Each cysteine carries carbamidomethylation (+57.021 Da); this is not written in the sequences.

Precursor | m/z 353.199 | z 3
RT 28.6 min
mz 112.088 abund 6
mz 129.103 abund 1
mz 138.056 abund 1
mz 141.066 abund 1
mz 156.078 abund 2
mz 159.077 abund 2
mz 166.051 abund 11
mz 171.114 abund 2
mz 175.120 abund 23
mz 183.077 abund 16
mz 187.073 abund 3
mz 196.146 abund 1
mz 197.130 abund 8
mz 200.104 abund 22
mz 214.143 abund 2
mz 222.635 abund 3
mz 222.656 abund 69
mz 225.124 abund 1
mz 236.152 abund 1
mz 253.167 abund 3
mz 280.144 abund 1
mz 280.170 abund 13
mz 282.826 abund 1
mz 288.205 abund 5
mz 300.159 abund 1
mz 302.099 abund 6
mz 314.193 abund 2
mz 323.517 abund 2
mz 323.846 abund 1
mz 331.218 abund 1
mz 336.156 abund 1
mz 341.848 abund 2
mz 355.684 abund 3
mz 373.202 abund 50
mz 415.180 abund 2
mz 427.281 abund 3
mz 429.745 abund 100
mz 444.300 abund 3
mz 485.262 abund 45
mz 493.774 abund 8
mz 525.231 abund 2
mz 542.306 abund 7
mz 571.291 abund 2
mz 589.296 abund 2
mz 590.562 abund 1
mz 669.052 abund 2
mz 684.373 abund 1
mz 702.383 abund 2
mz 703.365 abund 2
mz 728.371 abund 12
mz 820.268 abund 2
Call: AQLGEDIRR (90%)
Elemental formula: C43H76N16O15
Theoretical neutral mass: 1056.5676 Da
Intensity explained: 85%
Cleavages seen: 7 of 8
Observed mass: 1056.575 Da
Marked peaks: 112.088 [imm. R-NH3], 159.077 [int(GE-CO)], 171.114 [int(LG)], 175.120 [y1], 183.077 [b2-NH3], 187.073 [int(GE)], 200.104 [b2], 214.143 [y3-NH3++], 222.656 [y3++], 280.170 [y4++], 300.159 [int(LGE)], 302.099 [int(GED)], 314.193 [y2-NH3], 331.218 [y2], 373.202 [y6++], 427.281 [y3-NH3], 429.745 [y7++], 485.262 [y8-NH3++], 493.774 [y8++], 542.306 [y4-NH3], 728.371 [y6-NH3]

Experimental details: Organism(s): Homo sapiens. The data were collected using HCD fragmentation.